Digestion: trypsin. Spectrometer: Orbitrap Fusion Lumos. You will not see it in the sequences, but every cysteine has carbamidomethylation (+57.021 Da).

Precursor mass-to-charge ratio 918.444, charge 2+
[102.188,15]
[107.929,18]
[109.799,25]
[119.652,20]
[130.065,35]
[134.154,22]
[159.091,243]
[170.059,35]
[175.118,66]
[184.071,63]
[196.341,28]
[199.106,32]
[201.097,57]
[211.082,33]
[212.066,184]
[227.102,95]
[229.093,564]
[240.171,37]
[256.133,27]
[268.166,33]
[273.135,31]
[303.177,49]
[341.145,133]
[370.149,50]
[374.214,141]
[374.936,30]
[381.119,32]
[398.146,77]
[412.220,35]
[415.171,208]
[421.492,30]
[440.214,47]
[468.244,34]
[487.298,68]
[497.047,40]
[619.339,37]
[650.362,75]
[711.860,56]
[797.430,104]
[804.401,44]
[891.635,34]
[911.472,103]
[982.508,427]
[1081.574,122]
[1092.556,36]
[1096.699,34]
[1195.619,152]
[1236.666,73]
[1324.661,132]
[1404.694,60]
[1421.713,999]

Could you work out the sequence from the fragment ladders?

Taking the precursor at m/z 918.444 with its charge of 2+, we get a neutral mass of 1834.873 Da.

y ladder, starting at 19.018 for water plus a proton, read from the C-terminus:
y1 175.118: +156.100 = R
y2 303.177: +128.059 = Q
y3 374.214: +71.037 = A
y4 487.298: +113.084 = L/I
y5 650.362: +163.064 = Y
y6 797.430: +147.068 = F
y7 911.472: +114.042 = N
y8 982.508: +71.036 = A
y9 1081.574: +99.066 = V
y10 1195.619: +114.045 = N
y11 1324.661: +129.042 = E
y12 1421.713: +97.052 = P
Last y -> MH+ (whole peptide): 414.17 = a gap that this step does not resolve

b series, read from the N-terminus, beginning at a proton (1.007):
b2 229.093: +228.086 = a gap that may be M + P, or N + N (this step gives no order)
b3 415.171: +186.078 = W

These steps get as far as <228.086>WPENVANFYLAQR, leaving the gaps open. Leu and Ile weigh the same, so both are written L.

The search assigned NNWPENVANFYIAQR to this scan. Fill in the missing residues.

Gap 228.086 -> NN (228.086)
Calculated mass 1834.875 Da; observed 1834.873 Da.

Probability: 99%
Assignments: 175.118 is y1, 303.177 is y2, 374.214 is y3, 487.298 is y4, 650.362 is y5, 797.430 is y6, 911.472 is y7, 982.508 is y8, 1081.574 is y9, 1195.619 is y10, 1324.661 is y11, 1421.713 is y12, 804.401 is y13++, 229.093 is b2, 415.171 is b3, 1404.694 is y12-NH3, 211.082 is b2-H2O, 212.066 is b2-NH3, 398.146 is b3-NH3, 201.097 is a2, 199.106 is int PE-CO, 227.102 is int PE, 341.145 is int PEN, 440.214 is int PENV, 159.091 is imm. W